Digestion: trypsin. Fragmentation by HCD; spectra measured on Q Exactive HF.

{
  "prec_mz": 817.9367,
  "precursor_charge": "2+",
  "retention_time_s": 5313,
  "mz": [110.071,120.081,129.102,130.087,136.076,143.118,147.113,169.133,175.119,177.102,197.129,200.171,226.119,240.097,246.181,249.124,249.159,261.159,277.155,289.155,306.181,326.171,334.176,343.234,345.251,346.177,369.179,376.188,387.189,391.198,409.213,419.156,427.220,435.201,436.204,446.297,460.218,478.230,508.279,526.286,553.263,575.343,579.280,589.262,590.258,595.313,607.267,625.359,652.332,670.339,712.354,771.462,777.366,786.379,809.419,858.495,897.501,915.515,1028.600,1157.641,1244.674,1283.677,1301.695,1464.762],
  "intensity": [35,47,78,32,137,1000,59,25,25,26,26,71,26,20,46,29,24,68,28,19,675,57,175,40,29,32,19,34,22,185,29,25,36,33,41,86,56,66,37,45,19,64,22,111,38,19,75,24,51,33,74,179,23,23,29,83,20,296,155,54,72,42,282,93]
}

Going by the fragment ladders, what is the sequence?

A precursor at m/z 817.9367 with charge 2+ means a neutral mass of 1633.859 Da.

y series (read from the C-terminus; start 19.018, water plus a proton):
y1 147.113: +128.095 = K
y2 246.181: +99.068 = V
y3 345.251: +99.070 = V
y4 446.297: +101.046 = T
y5 575.343: +129.046 = E
y7 771.462: +196.119 = perhaps P + V (order unknown)
y8 858.495: +87.033 = S
y9 915.515: +57.020 = G
y10 1028.600: +113.085 = L/I
y11 1157.641: +129.041 = E
y12 1244.674: +87.033 = S
y13 1301.695: +57.021 = G
y14 1464.762: +163.067 = Y
MH+ minus the last y ion: 170.10 = L/I with the terminal +57.02

b series, N-terminal end first, starting from the mass of a proton (1.007):
b 334.176: +333.169 = residues not identified by this step
b 391.198: +57.022 = G
b 478.230: +87.032 = S
b 607.267: +129.037 = E

That gives (cam)-LYGSELGS[196.119]ETVVK; these steps do not settle the rest. L is written for L/I.

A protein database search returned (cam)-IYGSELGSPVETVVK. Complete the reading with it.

PV accounts for the 196.119 gap (calc. 196.121).
Its calculated mass is 1633.856 Da, and the precursor gives 1633.859.

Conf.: 85%
Peak labels:
143.118  a1
306.181  a2
915.515  y9
1301.695  y13
391.198  b3
771.462  y7
334.176  b2
1028.600  y10
136.076  Y immonium
589.262  b5-H2O
1464.762  y14
446.297  y4
858.495  y8
129.102  y1-H2O
607.267  b5
1244.674  y12
478.230  b4
575.343  y5
147.113  y1
326.171  internal PVE
460.218  b4-H2O
1157.641  y11
246.181  y2
526.286  internal PVETV
1283.677  y13-H2O
427.220  internal PVET
130.087  y1-NH3
345.251  y3
809.419  prec-NH3^2
197.129  internal PV
169.133  internal PV-CO
625.359  internal PVETVV
579.280  a5
387.189  internal GSEL
897.501  y9-H2O